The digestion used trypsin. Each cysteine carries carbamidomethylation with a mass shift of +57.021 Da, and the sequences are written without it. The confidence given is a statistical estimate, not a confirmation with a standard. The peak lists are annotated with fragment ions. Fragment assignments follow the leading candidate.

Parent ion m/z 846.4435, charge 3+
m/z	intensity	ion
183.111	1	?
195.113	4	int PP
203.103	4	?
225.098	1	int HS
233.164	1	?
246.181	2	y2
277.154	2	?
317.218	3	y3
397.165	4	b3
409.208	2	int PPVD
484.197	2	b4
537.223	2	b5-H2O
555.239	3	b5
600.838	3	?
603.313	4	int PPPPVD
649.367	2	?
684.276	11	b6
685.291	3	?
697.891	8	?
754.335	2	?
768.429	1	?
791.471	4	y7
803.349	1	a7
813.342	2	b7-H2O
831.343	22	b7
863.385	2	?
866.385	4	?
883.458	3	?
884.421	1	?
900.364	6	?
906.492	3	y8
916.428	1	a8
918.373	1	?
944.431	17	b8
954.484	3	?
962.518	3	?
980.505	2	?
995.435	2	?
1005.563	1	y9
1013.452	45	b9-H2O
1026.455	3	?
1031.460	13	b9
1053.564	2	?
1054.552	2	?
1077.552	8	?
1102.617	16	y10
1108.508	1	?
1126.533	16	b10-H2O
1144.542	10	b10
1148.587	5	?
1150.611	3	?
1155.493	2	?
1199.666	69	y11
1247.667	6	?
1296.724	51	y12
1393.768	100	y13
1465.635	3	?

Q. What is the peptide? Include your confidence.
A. MQHSAEFISIPPPPVDLFVDAVK
Match confidence: 99%

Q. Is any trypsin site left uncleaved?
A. None present.